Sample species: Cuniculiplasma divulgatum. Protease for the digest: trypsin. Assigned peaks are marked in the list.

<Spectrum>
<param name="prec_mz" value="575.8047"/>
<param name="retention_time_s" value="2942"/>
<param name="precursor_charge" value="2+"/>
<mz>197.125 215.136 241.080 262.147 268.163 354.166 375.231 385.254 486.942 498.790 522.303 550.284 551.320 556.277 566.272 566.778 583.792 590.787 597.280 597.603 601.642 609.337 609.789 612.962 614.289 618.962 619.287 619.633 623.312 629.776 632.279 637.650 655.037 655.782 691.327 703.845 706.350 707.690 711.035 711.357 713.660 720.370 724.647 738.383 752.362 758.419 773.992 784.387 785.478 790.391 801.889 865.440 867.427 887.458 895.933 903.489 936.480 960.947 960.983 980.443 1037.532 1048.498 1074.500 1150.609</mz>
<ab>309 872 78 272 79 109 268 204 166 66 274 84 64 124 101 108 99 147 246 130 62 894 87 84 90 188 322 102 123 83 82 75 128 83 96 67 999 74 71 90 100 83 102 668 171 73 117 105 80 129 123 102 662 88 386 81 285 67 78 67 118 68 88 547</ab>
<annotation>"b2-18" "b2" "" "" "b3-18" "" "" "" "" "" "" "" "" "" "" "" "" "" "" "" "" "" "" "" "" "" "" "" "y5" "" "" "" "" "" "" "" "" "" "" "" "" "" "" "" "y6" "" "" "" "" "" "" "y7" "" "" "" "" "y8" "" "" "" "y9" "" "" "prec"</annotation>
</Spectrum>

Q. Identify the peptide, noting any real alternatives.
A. ITAIEGYVER - 99%

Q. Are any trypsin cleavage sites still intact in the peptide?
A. None present.

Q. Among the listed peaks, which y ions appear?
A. y5, y6, y7, y8 and y9.